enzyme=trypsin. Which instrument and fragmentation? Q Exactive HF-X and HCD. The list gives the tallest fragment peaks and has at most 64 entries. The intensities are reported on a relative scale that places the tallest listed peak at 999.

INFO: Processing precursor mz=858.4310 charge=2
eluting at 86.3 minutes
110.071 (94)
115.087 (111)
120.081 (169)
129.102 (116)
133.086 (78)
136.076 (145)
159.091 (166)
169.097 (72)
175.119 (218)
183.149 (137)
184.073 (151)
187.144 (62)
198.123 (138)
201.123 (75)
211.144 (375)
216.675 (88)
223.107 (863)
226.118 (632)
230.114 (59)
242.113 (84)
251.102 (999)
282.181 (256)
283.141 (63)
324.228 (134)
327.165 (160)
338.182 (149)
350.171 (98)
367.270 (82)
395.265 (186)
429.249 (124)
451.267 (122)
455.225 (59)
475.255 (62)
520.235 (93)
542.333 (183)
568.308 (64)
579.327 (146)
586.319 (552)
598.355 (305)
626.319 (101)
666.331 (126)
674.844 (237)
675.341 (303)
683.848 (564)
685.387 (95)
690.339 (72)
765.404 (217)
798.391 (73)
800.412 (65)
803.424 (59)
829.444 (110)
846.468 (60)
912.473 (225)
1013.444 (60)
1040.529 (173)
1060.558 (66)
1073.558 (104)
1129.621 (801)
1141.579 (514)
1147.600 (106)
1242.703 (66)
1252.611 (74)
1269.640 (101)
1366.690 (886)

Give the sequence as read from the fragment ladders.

A neutral mass of 1714.847 Da follows from the precursor at m/z 858.4310 with charge 2+.

From a start of water plus a proton (19.018), the y ions read from the C-terminal end:
y1 175.119: +156.101 = R
y2 338.182: +163.063 = Y
y3 451.267: +113.085 = L/I
y4 579.327: +128.060 = Q
y5 765.404: +186.077 = W
y6 912.473: +147.069 = F
y7 1040.529: +128.056 = Q
y8 1141.579: +101.050 = T
y9 1269.640: +128.061 = Q
y10 1366.690: +97.050 = P
Step from the last y ion to MH+: 349.16 = unidentified residues

b ions: N-terminus first, starting mass one proton (1.007):
b2 251.102: +250.095 = a gap that could be S + Y
b3 350.171: +99.069 = V

Partial sequence: [250.095 Da]VPQTQFWQLYR. I and L are not distinguished.

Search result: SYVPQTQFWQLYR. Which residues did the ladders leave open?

- SY: calculated 250.095, observed 250.095
The whole peptide comes to 1714.847 Da, against 1714.847 measured.

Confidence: 99%
What each peak is: 120.081 -> immonium F, 136.076 -> immonium Y, 159.091 -> immonium W, 175.119 -> y1, 198.123 -> internal-PQ-CO, 223.107 -> a2, 226.118 -> internal-PQ, 230.114 -> internal-QT, 251.102 -> b2, 327.165 -> internal-PQT, 338.182 -> y2, 350.171 -> b3, 451.267 -> y3, 455.225 -> internal-PQTQ, 579.327 -> y4, 626.319 -> y9-H2O++, 674.844 -> y10-H2O++, 675.341 -> y10-NH3++, 683.848 -> y10++, 765.404 -> y5, 912.473 -> y6, 1040.529 -> y7, 1141.579 -> y8, 1252.611 -> y9-NH3, 1269.640 -> y9, 1366.690 -> y10